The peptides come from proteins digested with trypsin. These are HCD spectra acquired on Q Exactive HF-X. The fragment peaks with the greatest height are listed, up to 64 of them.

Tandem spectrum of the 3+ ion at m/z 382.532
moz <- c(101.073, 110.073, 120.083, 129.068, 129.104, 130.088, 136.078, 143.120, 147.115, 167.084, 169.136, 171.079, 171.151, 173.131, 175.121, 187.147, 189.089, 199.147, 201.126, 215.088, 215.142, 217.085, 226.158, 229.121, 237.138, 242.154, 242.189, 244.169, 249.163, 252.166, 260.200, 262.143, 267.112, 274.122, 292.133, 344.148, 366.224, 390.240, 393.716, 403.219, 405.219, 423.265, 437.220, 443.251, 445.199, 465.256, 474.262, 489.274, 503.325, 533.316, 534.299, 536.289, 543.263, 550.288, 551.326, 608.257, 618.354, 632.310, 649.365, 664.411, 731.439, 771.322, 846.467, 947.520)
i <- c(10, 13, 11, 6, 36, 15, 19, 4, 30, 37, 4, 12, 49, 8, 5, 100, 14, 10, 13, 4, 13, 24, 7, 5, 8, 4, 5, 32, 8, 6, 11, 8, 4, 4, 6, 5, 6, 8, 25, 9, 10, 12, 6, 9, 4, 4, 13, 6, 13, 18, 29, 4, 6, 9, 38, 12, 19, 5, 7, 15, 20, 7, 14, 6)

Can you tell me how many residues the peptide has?
A total of 9 residues.

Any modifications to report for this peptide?
Modifications to report: none.

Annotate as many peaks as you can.
147.115	y1
244.169	y2
649.365	y5
393.716	y6^2+
443.251	y7^2+
129.104	y1-H2O
130.088	y1-NH3
226.158	y2-H2O
608.257	b5-H2O
771.322	b6-H2O
110.073	imm(H)
136.078	imm(Y)

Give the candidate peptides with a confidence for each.
EMVHEYLPK - 99%
Likely interfering peptide: VVTDLDLKDK, charge 3, m/z 382.56; its peaks: b2 199.147, y2 262.143, y3 390.240, y4 503.325, y5 618.354, y6 731.439, y7 846.467, y8 947.520